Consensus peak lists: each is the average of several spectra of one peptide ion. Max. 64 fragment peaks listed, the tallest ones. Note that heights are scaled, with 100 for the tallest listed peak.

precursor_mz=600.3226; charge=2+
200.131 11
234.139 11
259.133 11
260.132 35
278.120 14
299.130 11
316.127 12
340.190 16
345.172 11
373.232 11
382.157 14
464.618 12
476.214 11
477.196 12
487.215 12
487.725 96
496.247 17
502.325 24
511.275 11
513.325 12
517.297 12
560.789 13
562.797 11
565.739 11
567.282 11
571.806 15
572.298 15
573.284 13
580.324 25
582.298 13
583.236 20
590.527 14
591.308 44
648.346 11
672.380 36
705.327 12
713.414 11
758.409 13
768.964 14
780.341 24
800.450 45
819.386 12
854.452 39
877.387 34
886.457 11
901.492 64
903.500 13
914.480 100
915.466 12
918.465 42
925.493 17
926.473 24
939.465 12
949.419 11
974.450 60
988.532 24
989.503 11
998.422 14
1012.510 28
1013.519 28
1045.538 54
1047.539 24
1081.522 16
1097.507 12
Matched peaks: 259.133 [y2-NH3], 299.130 [b4], 382.157 [b5-H2O], 487.215 [b6], 502.325 [y4], 562.797 [y11-H2O++], 571.806 [y11++], 572.298 [y11++ M+1], 583.236 [b7-H2O], 591.308 [prec-H2O++], 713.414 [y6], 800.450 [y7], 901.492 [y8], 988.532 [y9], 1045.538 [y10]
Suggested sequence: GPGSTSNPILTR
Estimated confidence: 99%
Elemental formula: C50H86N16O18 | Calculated monoisotopic mass: 1198.6306 Da | Matched intensity: 27% | Cleavages seen: 7 of 11 | Order taken from the database: N7-P8, I9-R12

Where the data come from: Sample: Zea mays. Fragmentation: CID.